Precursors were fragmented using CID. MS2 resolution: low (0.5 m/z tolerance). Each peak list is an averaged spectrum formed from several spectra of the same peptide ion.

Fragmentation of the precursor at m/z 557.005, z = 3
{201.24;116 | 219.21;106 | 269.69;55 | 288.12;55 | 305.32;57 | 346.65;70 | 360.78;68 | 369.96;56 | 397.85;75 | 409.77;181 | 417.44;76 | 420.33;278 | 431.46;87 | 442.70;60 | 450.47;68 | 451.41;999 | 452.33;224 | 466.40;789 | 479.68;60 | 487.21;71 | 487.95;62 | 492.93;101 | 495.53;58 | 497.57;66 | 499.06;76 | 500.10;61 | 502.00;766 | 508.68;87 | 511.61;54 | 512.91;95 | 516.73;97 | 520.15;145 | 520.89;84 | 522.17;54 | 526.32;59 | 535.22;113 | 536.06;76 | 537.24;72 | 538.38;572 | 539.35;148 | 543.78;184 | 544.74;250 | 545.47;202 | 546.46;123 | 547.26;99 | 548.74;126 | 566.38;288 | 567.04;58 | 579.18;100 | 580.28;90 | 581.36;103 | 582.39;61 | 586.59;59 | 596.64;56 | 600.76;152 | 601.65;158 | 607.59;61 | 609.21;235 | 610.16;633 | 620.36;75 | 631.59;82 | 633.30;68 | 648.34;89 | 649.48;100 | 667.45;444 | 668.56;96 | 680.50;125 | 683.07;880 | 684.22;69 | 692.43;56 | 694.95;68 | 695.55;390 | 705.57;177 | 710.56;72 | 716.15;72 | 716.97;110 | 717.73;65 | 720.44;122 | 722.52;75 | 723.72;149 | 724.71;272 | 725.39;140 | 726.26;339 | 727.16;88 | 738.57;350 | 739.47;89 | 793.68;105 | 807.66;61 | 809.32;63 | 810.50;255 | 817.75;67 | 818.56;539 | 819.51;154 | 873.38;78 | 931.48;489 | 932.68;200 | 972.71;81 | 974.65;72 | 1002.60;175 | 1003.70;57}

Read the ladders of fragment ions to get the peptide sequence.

The neutral mass calculated from the precursor m/z 557.005 and charge 3+ is 1667.993 Da.

From the C-terminus, the y series, with water plus one proton (19.018) as its origin:
y1 451.41: +432.39 = K(+304.21)
y2 538.38: +86.97 = S
y3 667.45: +129.07 = E
y4 738.57: +71.12 = A
Going from the last y ion to the whole peptide (MH+): 930.43 = a gap of unknown composition

b ladder, read from the N-terminal end, beginning with a proton (1.007):
b? 705.57: +704.56 = a gap of unknown composition
b? 818.56: +112.99 = L/I
b? 1002.60: +184.04 = maybe A + L/I, or P + S; order not shown
From: last b ion; to: whole peptide (MH+ - H2O); difference: 648.39 = a gap of unknown composition

Across the two ladders, b 818.56 to the complement of y 738.57: 112.88 = L/I

From these steps alone: <gap 704.56>LLAESK(itraq8). Any L could be I.

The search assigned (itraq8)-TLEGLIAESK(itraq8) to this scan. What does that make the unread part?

Gap 704.56 -> (itraq8)-TLEG (704.401)
The whole peptide comes to 1667.992 Da, against 1667.993 measured.

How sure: very high, 99%
Peaks accounted for: 451.41 (y1) | 538.38 (y2) | 269.69 (y2++) | 667.45 (y3) | 738.57 (y4) | 511.61 (y7++) | 705.57 (b4) | 818.56 (b5) | 409.77 (b5++) | 466.40 (b6++) | 1002.60 (b7) | 502.00 (b7++) | 566.38 (b8++) | 610.16 (b9++) | 649.48 (y3-H2O) | 720.44 (y4-H2O) | 492.93 (b7-H2O++) | 620.36 (a3) | 452.33 (y1 M+1) | 539.35 (y2 M+1) | 668.56 (y3 M+1) | 739.47 (y4 M+1) | 819.51 (b5 M+1)